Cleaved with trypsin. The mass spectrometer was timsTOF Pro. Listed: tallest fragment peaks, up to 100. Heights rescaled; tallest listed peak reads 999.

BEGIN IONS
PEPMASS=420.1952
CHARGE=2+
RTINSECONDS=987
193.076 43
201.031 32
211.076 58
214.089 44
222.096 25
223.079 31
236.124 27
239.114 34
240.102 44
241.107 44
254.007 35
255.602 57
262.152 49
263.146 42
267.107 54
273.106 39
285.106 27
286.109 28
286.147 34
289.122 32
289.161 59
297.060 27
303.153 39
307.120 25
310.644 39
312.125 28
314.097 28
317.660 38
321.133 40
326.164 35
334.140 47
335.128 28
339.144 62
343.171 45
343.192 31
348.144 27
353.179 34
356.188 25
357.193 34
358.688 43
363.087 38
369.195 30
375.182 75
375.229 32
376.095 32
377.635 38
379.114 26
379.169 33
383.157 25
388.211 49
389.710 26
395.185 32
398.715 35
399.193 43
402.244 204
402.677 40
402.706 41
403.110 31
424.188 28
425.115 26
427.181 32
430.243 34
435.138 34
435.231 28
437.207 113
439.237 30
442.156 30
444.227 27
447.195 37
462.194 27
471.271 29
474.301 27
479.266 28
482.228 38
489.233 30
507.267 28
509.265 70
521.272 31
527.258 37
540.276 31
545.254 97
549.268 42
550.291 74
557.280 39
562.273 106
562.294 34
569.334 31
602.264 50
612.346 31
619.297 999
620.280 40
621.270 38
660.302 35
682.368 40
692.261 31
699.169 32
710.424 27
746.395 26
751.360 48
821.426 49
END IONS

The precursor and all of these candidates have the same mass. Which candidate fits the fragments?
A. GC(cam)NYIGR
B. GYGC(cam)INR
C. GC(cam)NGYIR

Selected: B, GYGC(cam)INR.

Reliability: 0.95
Explained peaks: {"289.16": "y2", "402.24": "y3", "562.27": "y4", "619.30": "y5", "545.25": "y4-NH3", "602.26": "y5-NH3"}